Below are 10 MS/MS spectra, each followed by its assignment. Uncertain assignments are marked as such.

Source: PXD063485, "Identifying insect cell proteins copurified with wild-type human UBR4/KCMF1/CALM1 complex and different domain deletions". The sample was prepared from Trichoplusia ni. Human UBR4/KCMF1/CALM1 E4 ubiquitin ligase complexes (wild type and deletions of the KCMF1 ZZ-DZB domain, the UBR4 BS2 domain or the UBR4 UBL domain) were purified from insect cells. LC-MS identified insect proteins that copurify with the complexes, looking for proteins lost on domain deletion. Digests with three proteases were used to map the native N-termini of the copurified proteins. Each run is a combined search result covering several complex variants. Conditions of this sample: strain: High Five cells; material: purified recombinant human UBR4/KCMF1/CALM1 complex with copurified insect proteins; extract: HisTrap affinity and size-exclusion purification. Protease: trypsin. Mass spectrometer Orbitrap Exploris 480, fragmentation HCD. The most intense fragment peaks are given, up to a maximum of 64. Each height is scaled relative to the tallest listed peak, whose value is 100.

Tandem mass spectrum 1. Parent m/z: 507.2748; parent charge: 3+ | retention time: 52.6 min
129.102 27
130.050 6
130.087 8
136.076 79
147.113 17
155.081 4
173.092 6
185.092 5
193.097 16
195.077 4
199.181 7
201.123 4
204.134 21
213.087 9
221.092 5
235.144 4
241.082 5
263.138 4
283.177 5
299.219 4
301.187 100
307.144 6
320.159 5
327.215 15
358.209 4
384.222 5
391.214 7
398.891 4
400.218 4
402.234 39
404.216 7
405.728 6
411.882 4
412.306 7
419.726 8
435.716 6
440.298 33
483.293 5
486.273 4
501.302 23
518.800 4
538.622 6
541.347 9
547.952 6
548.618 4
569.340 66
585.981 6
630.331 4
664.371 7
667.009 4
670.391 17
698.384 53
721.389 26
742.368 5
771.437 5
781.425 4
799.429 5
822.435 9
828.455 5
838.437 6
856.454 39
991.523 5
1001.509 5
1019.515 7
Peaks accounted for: {"y1+ +K": 147.11, "y2+ +G": 204.13, "y3+ +P": 301.19, "y4+ +T": 402.23, "y5+ +V": 501.30, "y6+ +Y": 664.37, "y7+ +G": 721.39, "y8+ +T": 822.44, "b2+ +[+57.0215]-RL": 327.22, "b3+ +L": 440.30, "b4+ +E": 569.34, "b5+ +E": 698.38, "b6+ +T": 799.43, "b6++": 400.22, "b7+ +G": 856.45, "b8+ +Y": 1019.52, "y1-H2O+": 129.10, "y1-NH3+": 130.09, "y3-H2O+": 283.18, "y4-H2O+": 384.22, "y5-H2O+": 483.29, "b6-H2O+": 781.43, "b6-H2O++": 391.21, "b7-H2O+": 838.44, "b7-H2O++": 419.73, "b8-H2O+": 1001.51, "a2+": 299.22, "a3+": 412.31, "a4+": 541.35, "a5+": 670.39, "a6+": 771.44, "a7+": 828.46, "a8+": 991.52, "internal PG": 155.08, "internal GY-CO": 193.10, "internal VT": 201.12, "internal GY": 221.09, "internal YV-CO": 235.14, "internal YV": 263.14, "internal GYV": 320.16, "imm Y": 136.08}
Proposed sequence: [+57.0215]-RLLEETGYVTPGK [0.70]

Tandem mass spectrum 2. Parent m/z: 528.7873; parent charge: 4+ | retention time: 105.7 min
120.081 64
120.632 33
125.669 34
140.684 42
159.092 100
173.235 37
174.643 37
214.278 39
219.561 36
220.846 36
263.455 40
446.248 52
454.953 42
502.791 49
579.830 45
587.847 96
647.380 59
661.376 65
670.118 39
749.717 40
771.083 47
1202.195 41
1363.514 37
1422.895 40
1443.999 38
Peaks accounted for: -
Proposed sequence: unassigned

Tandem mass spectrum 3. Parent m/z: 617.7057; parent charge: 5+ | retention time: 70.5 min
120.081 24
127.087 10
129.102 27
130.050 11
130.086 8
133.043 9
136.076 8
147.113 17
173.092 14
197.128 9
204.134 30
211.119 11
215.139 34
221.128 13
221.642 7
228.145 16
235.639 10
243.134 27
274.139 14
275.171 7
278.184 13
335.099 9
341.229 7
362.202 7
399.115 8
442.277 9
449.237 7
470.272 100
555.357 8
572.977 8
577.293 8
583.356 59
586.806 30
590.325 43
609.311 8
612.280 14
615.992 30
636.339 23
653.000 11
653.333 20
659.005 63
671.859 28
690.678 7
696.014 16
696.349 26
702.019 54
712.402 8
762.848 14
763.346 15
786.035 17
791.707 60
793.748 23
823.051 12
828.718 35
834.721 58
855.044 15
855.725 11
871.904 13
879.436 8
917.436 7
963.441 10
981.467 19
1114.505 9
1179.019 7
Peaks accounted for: {"y1+ +K": 147.11, "y2+ +G": 204.13, "y3+ +A": 275.17, "y4+ +S": 362.20, "y5+ +S": 449.24, "y7+ +GA": 577.29, "y10+ +PQD": 917.44, "y12++ +VR": 586.81, "y13++ +V": 636.34, "y14++ +A": 671.86, "y17+++ +RFA": 572.98, "y18+++ +E": 615.99, "y19+++ +E": 659.01, "y20+++ +E": 702.02, "y23+++ +N[-17.0265]GD": 791.71, "y24+++ +E": 834.72, "b2+ +AR": 228.15, "b3+ +I": 341.23, "b4+ +E": 470.27, "b4++": 235.64, "b5+ +L": 583.36, "b6+ +E": 712.40, "b9+ +N[-17.0265]GD": 981.47, "b13++": 762.85, "b15++ +FA": 871.90, "b24+++": 879.44, "y1-H2O+": 129.10, "y1-NH3+": 130.09, "y4-NH3++": 173.09, "b2-NH3+": 211.12, "a4+": 442.28, "internal IE-CO": 215.14, "internal IE": 243.13, "internal EN[-17.0265]GD": 399.12, "imm F": 120.08, "b13++ M+1": 763.35}
Proposed sequence: ARIELEN[-17.0265]GDEEERFAAVVRPQDGASSAGK [0.70]

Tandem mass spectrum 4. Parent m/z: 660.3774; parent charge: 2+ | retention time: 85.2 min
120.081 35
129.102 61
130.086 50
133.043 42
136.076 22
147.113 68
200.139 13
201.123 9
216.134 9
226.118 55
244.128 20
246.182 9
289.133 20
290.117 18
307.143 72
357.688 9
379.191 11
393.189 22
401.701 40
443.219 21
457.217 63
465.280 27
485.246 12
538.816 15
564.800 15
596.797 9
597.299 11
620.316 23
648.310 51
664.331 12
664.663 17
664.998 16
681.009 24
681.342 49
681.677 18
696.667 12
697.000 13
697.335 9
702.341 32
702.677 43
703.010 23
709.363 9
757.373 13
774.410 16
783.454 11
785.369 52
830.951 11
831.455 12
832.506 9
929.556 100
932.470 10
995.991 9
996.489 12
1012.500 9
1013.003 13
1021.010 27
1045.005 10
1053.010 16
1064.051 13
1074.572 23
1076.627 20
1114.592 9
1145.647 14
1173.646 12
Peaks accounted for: {"y1+ +K": 147.11, "y2+ +V": 246.18, "y7+": 832.51, "y8+ +P": 929.56, "y8++": 465.28, "y9+ +F": 1076.63, "y9++": 538.82, "b2+ +[+43.0058]-SL": 244.13, "b9+": 1074.57, "b10+ +V": 1173.65, "y1-H2O+": 129.10, "y1-NH3+": 130.09, "b2-H2O+": 226.12, "a2+": 216.13, "a10+": 1145.65, "imm F": 120.08, "imm Y": 136.08}
Proposed sequence: [+43.0058]-SLFPPRVYAVK [0.85]
Calculated mass: 1318.7398 Da; Mass error: +0.4 ppm; Bond coverage: 5 of 10; Stretches of unproven order: S1-L2, P5-A9

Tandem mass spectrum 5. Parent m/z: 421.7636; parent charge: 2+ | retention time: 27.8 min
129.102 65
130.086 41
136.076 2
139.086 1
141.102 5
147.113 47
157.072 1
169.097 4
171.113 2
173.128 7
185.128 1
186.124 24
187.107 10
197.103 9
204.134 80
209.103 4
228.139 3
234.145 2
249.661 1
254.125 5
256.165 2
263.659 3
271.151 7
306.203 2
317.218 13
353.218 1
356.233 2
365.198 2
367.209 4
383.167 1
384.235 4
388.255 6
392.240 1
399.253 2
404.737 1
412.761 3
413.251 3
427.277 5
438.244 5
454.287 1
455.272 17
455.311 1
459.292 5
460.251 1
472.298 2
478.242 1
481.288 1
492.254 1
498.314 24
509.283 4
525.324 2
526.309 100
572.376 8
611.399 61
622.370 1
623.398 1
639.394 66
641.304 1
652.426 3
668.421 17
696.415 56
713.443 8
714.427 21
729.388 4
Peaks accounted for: {"y1+ +K": 147.11, "y2+ +G": 204.13, "y3+ +L": 317.22, "y4+ +A": 388.26, "y5+ +A": 459.29, "y6+ +L": 572.38, "b2+ +[+57.0215]-GR": 271.15, "b3+ +L": 384.24, "b4+ +A": 455.27, "b4++": 228.14, "b5+ +A": 526.31, "b5++": 263.66, "b6+ +L": 639.39, "b7+ +G": 696.42, "y1-H2O+": 129.10, "y1-NH3+": 130.09, "y2-H2O+": 186.12, "y2-NH3+": 187.11, "y7-NH3++": 356.23, "b2-NH3+": 254.13, "b3-NH3+": 367.21, "b4-NH3+": 438.24, "b5-NH3+": 509.28, "b6-NH3+": 622.37, "a4+": 427.28, "a5+": 498.31, "a6+": 611.40, "a7+": 668.42, "precursor-H2O++": 412.76, "precursor-NH3++": 413.25, "internal LG": 171.11, "internal LA": 185.13, "internal LAA": 256.17}
Proposed sequence: [+57.0215]-GRLAALGK [0.75]

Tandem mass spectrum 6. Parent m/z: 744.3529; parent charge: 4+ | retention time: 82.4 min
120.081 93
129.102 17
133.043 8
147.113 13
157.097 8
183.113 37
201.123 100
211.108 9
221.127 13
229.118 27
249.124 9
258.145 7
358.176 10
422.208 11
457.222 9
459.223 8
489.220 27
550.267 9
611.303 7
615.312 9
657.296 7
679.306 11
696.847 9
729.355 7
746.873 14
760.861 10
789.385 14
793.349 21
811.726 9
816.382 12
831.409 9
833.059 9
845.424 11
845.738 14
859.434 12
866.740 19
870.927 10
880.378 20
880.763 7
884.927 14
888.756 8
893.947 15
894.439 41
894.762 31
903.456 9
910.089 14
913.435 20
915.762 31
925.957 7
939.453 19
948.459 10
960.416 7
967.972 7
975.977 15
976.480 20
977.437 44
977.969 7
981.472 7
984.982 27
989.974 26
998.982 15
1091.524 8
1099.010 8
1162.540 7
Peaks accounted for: {"y1+ +K": 147.11, "y3+ +M[+15.9949]Q": 422.21, "y4+ +Q": 550.27, "y5+ +E": 679.31, "y6+ +N": 793.35, "y7+ +S": 880.38, "y8+ +P": 977.44, "y8++": 489.22, "y21+++": 833.06, "y22+++ +T": 866.74, "y23+++ +F": 915.76, "b2+ +EV": 229.12, "b16++": 948.46, "b17++ +T": 998.98, "y1-H2O+": 129.10, "y2-NH3+": 258.15, "y6-CH4SO+": 729.36, "y7-CH4SO+": 816.38, "y8-CH4SO+": 913.44, "y8-NH3+": 960.42, "y8-CH4SO++": 457.22, "b2-H2O+": 211.11, "b3-H2O+": 358.18, "b4-H2O+": 459.22, "b6-H2O+": 615.31, "b15-H2O++": 859.43, "b16-H2O++": 939.45, "b17-H2O++": 989.97, "a2+": 201.12, "internal GV": 157.10, "internal FT-CO": 221.13, "internal FT": 249.12, "imm F": 120.08, "imm C(cam)": 133.04}
Proposed sequence: EVFTGVDQLRREFSAC[+57.0215]TPSNEQM[+15.9949]QK via the M+1 peak [0.90]
Calculated mass: 2972.3757 Da; Bond coverage: 11 of 24; Stretches of unproven order: E1-V2, G5-C16, M23-Q24

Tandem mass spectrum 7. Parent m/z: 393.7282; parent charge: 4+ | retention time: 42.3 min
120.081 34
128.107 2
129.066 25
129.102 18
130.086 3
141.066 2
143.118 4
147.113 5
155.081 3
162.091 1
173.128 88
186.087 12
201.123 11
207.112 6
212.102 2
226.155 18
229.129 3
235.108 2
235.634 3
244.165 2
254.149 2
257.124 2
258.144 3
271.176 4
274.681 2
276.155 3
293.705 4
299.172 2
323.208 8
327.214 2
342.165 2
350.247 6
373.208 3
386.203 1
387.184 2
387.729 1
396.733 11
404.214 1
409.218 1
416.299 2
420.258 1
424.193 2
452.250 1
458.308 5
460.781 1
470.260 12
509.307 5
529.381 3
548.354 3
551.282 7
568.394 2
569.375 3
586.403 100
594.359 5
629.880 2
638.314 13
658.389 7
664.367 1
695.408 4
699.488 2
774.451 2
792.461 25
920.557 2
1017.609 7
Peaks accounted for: {"y1+ +K": 147.11, "y2+ +E": 276.16, "y3+ +P": 373.21, "y4+ +P": 470.26, "y4++": 235.63, "y6+ +PK": 695.41, "y7+ +P": 792.46, "y7++": 396.73, "y8+ +K": 920.56, "y8++": 460.78, "y9+ +P": 1017.61, "y9++": 509.31, "y11++ +GL": 594.36, "y12++ +A": 629.88, "y12+++": 420.26, "y13++ +G": 658.39, "b2+ +GA": 129.07, "b3+ +G": 186.09, "b4+ +A": 257.12, "y1-H2O+": 129.10, "y1-NH3+": 130.09, "y2-H2O+": 258.14, "y4-H2O+": 452.25, "y7-H2O+": 774.45, "y7-H2O++": 387.73, "b7-H2O+": 424.19, "a4+": 229.13, "internal GAGL": 299.17, "internal PKP": 323.21, "internal PKPPK": 548.35}
Proposed sequence: GAGAGAGLPKPPKPPEK [0.99]
Calculated mass: 1570.8831 Da; Mass error: +0.4 ppm; Bond coverage: 13 of 16; Stretches of unproven order: G1-A2, G7-L8, P12-K13

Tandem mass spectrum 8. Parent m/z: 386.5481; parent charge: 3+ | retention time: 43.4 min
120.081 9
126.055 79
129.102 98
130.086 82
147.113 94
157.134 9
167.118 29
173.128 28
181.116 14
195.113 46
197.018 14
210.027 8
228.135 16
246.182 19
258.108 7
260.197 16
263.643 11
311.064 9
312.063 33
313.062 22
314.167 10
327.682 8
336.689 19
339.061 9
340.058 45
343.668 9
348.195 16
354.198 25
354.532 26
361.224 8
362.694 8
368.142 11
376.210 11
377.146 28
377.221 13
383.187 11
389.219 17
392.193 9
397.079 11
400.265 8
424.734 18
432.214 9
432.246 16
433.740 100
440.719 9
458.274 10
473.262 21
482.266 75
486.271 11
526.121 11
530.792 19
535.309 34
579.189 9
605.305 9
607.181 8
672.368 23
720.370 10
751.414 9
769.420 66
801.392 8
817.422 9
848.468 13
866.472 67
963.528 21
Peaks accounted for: {"y1+ +K": 147.11, "y2+ +L": 260.20, "y5+ +TSS": 535.31, "y6+ +H": 672.37, "y6++": 336.69, "y7+ +P": 769.42, "y8+ +P": 866.47, "y8++": 433.74, "y9+ +P": 963.53, "y9++": 482.27, "y10++ +P": 530.79, "y10+++": 354.20, "b2+ +PP": 195.11, "b4+ +PP": 389.22, "b5+ +P": 486.27, "b7++ +HT": 362.69, "y1-H2O+": 129.10, "y1-NH3+": 130.09, "y6-H2O++": 327.68, "y7-H2O+": 751.41, "y7-H2O++": 376.21, "y8-H2O+": 848.47, "y8-H2O++": 424.73, "y9-H2O++": 473.26, "b9-H2O++": 440.72, "a2+": 167.12, "a4+": 361.22, "a5+": 458.27, "y10+++ M+1": 354.53}
Proposed sequence: PPPPPHTSSLK [0.99]
Calculated mass: 1156.6241 Da; Mass error: -1.4 ppm; Bond coverage: 9 of 10; Stretches of unproven order: none

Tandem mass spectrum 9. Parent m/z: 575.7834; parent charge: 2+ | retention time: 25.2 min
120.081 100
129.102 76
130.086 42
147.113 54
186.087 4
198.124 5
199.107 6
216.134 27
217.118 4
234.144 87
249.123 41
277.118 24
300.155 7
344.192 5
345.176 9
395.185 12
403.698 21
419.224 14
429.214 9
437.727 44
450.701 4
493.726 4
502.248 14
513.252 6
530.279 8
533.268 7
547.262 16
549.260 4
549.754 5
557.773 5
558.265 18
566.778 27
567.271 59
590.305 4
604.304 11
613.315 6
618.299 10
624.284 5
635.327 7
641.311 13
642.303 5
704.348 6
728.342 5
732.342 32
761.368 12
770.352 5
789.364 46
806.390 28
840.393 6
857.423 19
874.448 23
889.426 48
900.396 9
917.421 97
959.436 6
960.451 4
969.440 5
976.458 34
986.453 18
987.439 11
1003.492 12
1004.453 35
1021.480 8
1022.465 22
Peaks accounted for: {"y1+ +K": 147.11, "y2+ +S": 234.14, "y4+ +GQ": 419.22, "y5+ +N": 533.27, "y6+ +A": 604.30, "y8+ +NR": 874.45, "y8++": 437.73, "y9+ +E": 1003.49, "y9++": 502.25, "b2+ +FE": 277.12, "b4+ +NR": 547.26, "b5+ +A": 618.30, "b6+ +N": 732.34, "b7+ +G": 789.36, "b7++": 395.19, "b8+ +Q": 917.42, "b9+ +S": 1004.45, "y1-H2O+": 129.10, "y1-NH3+": 130.09, "y2-H2O+": 216.13, "y2-NH3+": 217.12, "y3-H2O+": 344.19, "y3-NH3+": 345.18, "y8-NH3+": 857.42, "y8-NH3++": 429.21, "b8-NH3+": 900.40, "b8-NH3++": 450.70, "b9-H2O++": 493.73, "a2+": 249.12, "a5+": 590.31, "a6+": 704.35, "a7+": 761.37, "a8+": 889.43, "a9+": 976.46, "precursor-H2O++": 566.78, "precursor-NH3++": 567.27, "internal AN": 186.09, "imm F": 120.08}
Proposed sequence: FENRANGQSK [0.99]
Calculated mass: 1149.5527 Da; Mass error: -0.4 ppm; Bond coverage: 8 of 9; Stretches of unproven order: N3-R4

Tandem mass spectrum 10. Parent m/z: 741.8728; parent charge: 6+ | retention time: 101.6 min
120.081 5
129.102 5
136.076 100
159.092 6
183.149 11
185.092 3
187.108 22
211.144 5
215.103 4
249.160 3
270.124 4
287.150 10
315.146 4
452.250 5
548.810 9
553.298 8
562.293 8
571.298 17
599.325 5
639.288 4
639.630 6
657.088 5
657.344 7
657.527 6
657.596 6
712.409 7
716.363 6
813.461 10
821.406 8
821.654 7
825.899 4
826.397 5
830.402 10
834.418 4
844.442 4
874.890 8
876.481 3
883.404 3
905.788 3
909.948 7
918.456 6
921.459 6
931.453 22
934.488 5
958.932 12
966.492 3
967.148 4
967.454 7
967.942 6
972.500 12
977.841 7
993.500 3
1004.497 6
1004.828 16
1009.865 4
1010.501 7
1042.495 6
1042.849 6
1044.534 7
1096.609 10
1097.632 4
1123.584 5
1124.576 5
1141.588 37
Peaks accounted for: {"y4+": 452.25, "y5+ +T": 553.30, "y6+ +Y": 716.36, "y7+ +N": 830.40, "y8+ +T": 931.45, "y9+ +L": 1044.53, "y10+ +P": 1141.59, "y10++": 571.30, "b2+ +QW": 315.15, "b15++": 883.40, "b17++ +PA": 967.45, "b27+++": 1010.50, "y1-H2O+": 129.10, "y10-H2O+": 1123.58, "y10-H2O++": 562.29, "b15-H3PO4++": 834.42, "b15-NH3++": 874.89, "b17-H3PO4++": 918.46, "b17-NH3++": 958.93, "a2+": 287.15, "internal PL-CO": 183.15, "internal PS": 185.09, "internal SV": 187.11, "internal PL": 211.14, "imm F": 120.08, "imm Y": 136.08, "imm W": 159.09}
Proposed sequence: QWPARPGLQHQNS[+79.9663]QGPAPSVTLNRTINLYPLTNYTFGTK [0.75]